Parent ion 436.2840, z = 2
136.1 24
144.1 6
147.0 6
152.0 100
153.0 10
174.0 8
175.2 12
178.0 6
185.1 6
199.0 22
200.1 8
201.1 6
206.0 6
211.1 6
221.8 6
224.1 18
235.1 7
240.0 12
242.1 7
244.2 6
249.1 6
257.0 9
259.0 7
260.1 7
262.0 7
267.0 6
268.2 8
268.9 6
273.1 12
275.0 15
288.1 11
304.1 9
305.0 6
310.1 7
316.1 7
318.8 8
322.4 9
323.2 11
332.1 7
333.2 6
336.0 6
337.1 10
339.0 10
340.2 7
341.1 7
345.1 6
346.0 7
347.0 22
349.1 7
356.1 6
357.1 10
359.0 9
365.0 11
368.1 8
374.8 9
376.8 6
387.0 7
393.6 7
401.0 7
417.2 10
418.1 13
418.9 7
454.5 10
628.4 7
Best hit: ILKVAGTK[+42.0106] (fairly high, 90%)
Modified residues: acetylation on K8 | Monoisotopic mass: 870.5539 Da | Residues whose order the peaks leave open: K3-V4, G6-K8
Peak labels:
347.0,y3
418.1,y4
323.2,y6(2+)
273.1,y2-NH3
337.1,b3-H2O
199.0,a2

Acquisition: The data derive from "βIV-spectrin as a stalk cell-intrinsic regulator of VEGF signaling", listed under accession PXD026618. The sample was taken from Mus musculus. Sample details: material: endothelial cells; extract: phosphopeptide enrichment, TiO2. Measurements were performed with Orbitrap Fusion Lumos as the instrument. Fragment masses are of low resolution, good to about 0.5 m/z.